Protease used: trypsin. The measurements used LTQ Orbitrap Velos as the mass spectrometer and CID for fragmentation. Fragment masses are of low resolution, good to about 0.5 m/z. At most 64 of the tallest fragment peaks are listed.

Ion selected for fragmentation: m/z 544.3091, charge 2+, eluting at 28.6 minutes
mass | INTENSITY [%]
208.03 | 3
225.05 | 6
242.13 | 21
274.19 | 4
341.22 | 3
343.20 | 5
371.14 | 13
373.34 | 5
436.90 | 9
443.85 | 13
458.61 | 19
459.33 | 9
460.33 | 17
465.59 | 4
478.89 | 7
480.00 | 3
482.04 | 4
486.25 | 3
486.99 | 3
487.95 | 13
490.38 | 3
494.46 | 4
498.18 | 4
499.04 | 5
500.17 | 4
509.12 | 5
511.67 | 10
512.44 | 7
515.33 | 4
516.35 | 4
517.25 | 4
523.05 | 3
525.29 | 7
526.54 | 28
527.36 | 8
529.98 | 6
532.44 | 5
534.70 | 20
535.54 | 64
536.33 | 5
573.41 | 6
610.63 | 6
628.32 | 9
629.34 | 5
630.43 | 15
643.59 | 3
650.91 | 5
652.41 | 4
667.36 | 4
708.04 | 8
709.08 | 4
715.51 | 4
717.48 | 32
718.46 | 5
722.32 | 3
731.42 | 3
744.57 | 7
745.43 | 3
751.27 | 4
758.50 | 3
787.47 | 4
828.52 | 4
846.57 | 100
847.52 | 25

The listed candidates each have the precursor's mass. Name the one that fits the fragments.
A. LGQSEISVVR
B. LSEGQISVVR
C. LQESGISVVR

Option C: LQESGISVVR.

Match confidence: almost certain, 99%
Ions assigned:
242.13: b(2)+
274.19: y(2)+
343.20: a(3)+
371.14: b(3)+
373.34: y(3)+
460.33: y(4)+
487.95: y(9)++
498.18: b(5)-NH3+
515.33: b(5)+
535.54: precursor-H2O++
573.41: y(5)+
628.32: b(6)+
629.34: b(6)+ 13C
630.43: y(6)+
715.51: b(7)+
717.48: y(7)+
718.46: y(7)+ 13C
828.52: y(8)-H2O+
846.57: y(8)+
847.52: y(8)+ 13C